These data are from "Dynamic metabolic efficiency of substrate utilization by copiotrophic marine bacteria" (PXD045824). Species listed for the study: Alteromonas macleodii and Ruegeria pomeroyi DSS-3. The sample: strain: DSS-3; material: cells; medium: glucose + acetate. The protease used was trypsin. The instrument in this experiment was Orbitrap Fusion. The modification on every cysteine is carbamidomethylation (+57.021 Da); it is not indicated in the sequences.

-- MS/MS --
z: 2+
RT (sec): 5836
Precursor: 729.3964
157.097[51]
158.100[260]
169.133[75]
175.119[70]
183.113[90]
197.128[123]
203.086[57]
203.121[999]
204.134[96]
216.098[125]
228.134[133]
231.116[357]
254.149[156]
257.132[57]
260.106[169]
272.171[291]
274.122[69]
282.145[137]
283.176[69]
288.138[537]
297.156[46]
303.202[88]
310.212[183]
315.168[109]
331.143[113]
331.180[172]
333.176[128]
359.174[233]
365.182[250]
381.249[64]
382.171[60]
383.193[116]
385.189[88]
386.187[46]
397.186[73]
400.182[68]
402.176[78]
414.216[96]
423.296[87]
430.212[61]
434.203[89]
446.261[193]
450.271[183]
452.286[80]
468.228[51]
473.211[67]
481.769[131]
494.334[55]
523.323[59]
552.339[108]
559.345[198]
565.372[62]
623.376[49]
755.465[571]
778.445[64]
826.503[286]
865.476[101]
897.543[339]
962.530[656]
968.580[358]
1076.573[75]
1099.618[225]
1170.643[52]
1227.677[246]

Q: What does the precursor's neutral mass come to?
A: 1456.778 Da, obtained as 2 × (m/z − 1.00728).

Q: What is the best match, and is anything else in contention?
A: MVGAMAAAPVLLEGK
P(correct): 0.99

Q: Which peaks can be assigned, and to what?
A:
157.10	internal VG
169.13	internal PV-CO
197.13	internal PV
203.09	internal AM
203.12	a2
204.13	y2
228.13	internal VGA
231.12	b2
260.11	internal GAM
274.12	internal AMA
288.14	b3
310.21	internal PVL
315.17	y3-H2O
331.14	internal GAMA
331.18	a4
333.18	y3
359.17	b4
381.25	internal APVL
423.30	internal PVLL
446.26	y4
552.34	internal PVLLE
559.35	y5
755.47	y7
826.50	y8
897.54	y9
968.58	y10
1099.62	y11
1227.68	y13

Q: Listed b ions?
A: b2, b3 and b4.

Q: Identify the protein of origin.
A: Fatty oxidation complex, alpha subunit (fabJ-1, Q5LPC8, Ruegeria pomeroyi), residues 169 to 183.